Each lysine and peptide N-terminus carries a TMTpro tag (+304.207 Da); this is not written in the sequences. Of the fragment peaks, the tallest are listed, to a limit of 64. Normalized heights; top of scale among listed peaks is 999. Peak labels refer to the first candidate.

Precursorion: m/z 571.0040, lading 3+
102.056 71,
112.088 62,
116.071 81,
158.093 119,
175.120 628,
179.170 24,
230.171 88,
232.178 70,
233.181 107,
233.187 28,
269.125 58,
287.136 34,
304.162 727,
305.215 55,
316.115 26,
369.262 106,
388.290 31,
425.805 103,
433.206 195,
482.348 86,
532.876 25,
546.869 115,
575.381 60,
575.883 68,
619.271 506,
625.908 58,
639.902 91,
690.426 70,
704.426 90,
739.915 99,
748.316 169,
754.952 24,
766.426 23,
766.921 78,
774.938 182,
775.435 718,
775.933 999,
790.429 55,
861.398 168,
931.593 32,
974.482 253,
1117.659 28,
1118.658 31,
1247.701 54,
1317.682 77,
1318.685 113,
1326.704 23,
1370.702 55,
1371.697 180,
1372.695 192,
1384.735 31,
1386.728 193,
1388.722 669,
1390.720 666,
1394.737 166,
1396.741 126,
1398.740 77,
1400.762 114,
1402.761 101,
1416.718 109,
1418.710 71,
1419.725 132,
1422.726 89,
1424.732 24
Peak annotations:
175.120: y1
304.162: y2
433.206: y3
619.271: y5
748.316: y6
861.398: y7
974.482: y8
369.262: b1++
425.805: b2++
482.348: b3++
546.869: b4++
575.381: b5++
639.902: b6++
704.426: b7++
158.093: y1-NH3
287.136: y2-NH3
316.115: int EGE
102.056: immonium E
112.088: immonium R-NH3
305.215: intact tag
575.883: b5++ 13C
Peptide: KLLEGEEER (near certain)
Calculated mass: 1709.9809 Da; Mass error: +5.4 ppm; Matched intensity: 38%; Backbone bonds with an ion: 8 of 8; Measured neutral mass: 1709.990 Da; Order not shown by the fragments: none

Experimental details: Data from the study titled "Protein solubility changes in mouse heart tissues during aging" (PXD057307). The biological material was derived from Mus musculus. Sample details: material: heart tissue; fraction: 31. Proteins were cut into peptides with trypsin. Peptides were fragmented with HCD and the spectra were recorded on Q Exactive HF.